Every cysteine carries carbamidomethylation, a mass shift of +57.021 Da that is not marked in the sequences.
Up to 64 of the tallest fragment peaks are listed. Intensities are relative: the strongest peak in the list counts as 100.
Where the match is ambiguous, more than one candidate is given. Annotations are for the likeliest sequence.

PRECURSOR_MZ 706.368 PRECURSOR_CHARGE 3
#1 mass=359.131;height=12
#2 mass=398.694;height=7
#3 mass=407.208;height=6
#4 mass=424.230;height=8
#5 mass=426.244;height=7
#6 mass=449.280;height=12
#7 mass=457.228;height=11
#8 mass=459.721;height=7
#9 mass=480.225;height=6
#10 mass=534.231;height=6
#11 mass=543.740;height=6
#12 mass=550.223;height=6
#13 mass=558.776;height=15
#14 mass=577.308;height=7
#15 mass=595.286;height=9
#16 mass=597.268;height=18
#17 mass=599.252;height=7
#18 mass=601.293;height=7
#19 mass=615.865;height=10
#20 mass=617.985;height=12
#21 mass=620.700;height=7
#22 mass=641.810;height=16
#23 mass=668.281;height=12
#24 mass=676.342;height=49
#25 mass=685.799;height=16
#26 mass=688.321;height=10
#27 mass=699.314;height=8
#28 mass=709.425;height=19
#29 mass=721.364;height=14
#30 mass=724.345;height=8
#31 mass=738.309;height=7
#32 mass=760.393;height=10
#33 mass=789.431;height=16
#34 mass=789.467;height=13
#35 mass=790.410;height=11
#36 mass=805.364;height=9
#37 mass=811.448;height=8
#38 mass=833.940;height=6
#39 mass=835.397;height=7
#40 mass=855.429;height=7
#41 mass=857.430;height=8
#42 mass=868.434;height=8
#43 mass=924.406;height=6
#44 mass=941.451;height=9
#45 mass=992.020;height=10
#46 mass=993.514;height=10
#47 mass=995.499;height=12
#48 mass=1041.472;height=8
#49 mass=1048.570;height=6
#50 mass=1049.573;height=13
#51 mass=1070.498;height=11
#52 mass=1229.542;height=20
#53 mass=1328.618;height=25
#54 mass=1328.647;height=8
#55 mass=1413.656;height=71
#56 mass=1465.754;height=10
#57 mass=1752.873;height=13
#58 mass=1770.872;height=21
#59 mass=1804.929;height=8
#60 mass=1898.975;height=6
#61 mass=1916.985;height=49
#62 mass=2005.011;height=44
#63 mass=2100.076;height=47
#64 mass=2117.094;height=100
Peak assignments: {"y5": 577.308, "y7 +LV": 789.467, "y13": 1465.754, "y18": 1916.985, "b10": 1041.472, "b12 +ST": 1229.542, "b13 +V": 1328.618, "b14^2+ +L": 721.364, "b16^2+ +VE": 835.397, "b17 +T": 1770.872, "y18-18": 1898.975, "y19-18^2+": 993.514, "b17-18": 1752.873, "parent": 2117.094}
Proposed peptide: LSGGHSLHETSTVLVETVTK, carrying a sodium ion in place of a proton (+21.982 Da) at an undetermined site (prob. 40%)

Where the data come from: The sample material stems from Homo sapiens. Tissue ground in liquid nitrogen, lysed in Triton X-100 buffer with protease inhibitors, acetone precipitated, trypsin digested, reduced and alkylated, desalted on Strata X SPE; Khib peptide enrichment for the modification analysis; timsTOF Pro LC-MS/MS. Digestion enzyme: trypsin. What were the spectra measured on? timsTOF Pro. Processing: isotope clusters collapsed and converted to charge 1; other peaks left as measured.